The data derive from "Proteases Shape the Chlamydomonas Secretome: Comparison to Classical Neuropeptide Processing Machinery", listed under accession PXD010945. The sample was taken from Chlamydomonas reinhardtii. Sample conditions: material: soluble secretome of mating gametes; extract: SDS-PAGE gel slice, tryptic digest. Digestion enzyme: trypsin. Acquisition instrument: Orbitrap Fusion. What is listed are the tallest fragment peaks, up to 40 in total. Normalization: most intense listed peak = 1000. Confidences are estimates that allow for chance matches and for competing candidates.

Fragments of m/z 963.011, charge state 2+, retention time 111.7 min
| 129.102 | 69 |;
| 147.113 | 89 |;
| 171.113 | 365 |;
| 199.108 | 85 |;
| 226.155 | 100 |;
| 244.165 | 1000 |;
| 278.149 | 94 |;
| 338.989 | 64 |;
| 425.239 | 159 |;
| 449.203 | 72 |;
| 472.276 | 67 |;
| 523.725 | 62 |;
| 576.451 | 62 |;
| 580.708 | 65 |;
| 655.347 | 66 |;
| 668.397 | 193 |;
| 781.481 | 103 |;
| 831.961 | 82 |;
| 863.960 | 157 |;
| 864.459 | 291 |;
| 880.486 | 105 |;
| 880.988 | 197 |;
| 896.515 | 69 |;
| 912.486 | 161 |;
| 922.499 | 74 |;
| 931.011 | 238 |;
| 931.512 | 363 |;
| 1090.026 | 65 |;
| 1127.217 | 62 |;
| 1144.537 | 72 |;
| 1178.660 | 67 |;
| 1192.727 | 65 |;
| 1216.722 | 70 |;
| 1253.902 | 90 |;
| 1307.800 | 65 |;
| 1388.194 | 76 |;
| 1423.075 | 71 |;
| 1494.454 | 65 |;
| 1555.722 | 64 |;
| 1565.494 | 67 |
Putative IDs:
- TPPM(ox)VLNM(ox)LDLPVLDPK 0.99
Modifications: oxidation on M4 and oxidation on M8; Elemental formula: C86H145N19O26S2; Bonds covered: 9 of 16; Precursor neutral mass: 1924.007 Da
Peak assignments:
| 129.102 | 69 | y1-H2O;
| 147.113 | 89 | y1;
| 171.113 | 365 | a2;
| 199.108 | 85 | b2;
| 226.155 | 100 | y2-H2O;
| 244.165 | 1000 | y2;
| 278.149 | 94 | b3-H2O;
| 338.989 | 64 | ?;
| 425.239 | 159 | internal-DLPV;
| 449.203 | 72 | ?;
| 472.276 | 67 | y4;
| 523.725 | 62 | ?;
| 576.451 | 62 | ?;
| 580.708 | 65 | ?;
| 655.347 | 66 | b6;
| 668.397 | 193 | y6;
| 781.481 | 103 | y7;
| 831.961 | 82 | y15-CH4SO++;
| 863.960 | 157 | y15++;
| 864.459 | 291 | y15++ 13C;
| 880.486 | 105 | y16-CH4SO++;
| 880.988 | 197 | y16-CH4SO++ 13C;
| 896.515 | 69 | y8;
| 912.486 | 161 | y16++;
| 922.499 | 74 | ?;
| 931.011 | 238 | prec-CH4SO++;
| 931.512 | 363 | prec-CH4SO++ 13C;
| 1090.026 | 65 | ?;
| 1127.217 | 62 | ?;
| 1144.537 | 72 | b10;
| 1178.660 | 67 | ?;
| 1192.727 | 65 | ?;
| 1216.722 | 70 | ?;
| 1253.902 | 90 | ?;
| 1307.800 | 65 | ?;
| 1388.194 | 76 | ?;
| 1423.075 | 71 | ?;
| 1494.454 | 65 | ?;
| 1555.722 | 64 | ?;
| 1565.494 | 67 | ?